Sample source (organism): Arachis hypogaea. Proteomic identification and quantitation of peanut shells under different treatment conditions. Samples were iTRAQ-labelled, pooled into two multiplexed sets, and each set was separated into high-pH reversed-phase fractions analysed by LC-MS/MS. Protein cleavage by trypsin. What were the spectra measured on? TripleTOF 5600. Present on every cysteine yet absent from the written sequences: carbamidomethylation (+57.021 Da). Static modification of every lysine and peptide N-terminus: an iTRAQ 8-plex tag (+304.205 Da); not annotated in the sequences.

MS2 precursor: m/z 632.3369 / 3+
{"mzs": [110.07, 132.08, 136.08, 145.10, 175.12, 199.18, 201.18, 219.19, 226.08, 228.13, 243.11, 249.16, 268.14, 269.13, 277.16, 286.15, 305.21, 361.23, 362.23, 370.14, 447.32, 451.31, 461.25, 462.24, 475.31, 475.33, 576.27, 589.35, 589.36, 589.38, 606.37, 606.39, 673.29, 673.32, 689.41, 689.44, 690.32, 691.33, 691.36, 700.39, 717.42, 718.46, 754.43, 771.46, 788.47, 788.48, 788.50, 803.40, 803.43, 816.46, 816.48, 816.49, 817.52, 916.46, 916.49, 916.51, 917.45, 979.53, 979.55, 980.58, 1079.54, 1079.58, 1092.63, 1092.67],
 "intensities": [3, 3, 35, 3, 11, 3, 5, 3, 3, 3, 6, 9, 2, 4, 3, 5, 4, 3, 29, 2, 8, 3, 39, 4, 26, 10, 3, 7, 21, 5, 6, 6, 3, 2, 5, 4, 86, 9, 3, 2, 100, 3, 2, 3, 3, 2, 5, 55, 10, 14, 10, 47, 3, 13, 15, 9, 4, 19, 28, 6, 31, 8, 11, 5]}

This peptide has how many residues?
15 residues long.

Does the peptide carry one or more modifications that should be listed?
Nope.

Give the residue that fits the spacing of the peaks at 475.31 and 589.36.
The residue matching the gap of 114.05 is asparagine (N), residue mass 114.04.

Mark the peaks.
175.12 y1 | 461.25 y4 | 576.27 y5 | 690.32 y7 | 803.40 y8 | 916.49 y9 | 1079.54 y10 | 362.23 b1 | 475.31 b2 | 589.36 b3 | 717.42 b4 | 816.49 b5 | 979.55 b6 | 1092.63 b7 | 286.15 y2-NH3 | 673.29 y7-NH3 | 700.39 b4-NH3 | 447.32 a2 | 228.13 internal IN | 243.11 internal NQ | 249.16 internal YI-CO | 277.16 internal YI | 136.08 immonium Y | 305.21 intact tag

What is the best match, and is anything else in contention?
GINQVYIIGGDGTQR, high

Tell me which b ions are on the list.
b1, b2, b3, b4, b5, b6 and b7.